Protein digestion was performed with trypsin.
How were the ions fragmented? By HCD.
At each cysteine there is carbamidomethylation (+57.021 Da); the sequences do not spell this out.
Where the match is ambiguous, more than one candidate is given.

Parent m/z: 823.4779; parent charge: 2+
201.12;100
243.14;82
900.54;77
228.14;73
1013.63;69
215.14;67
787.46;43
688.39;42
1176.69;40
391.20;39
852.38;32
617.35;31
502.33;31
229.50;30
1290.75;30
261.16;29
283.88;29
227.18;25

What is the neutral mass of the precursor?
1644.941 Da, calculated as (m/z − 1.00728) × 2.

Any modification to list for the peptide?
No, there is none to report.

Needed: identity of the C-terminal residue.
The residue is lysine (K).

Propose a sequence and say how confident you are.
ELLNYLLVADIEIK
Probability: 99%

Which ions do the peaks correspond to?
y4 at 502.33, y5 at 617.35, y6 at 688.39, y7 at 787.46, y8 at 900.54, y9 at 1013.63, y10 at 1176.69, y11 at 1290.75, b2 at 243.14, a2 at 215.14, int. LL at 227.18, int. LN at 228.14, int. LNY at 391.20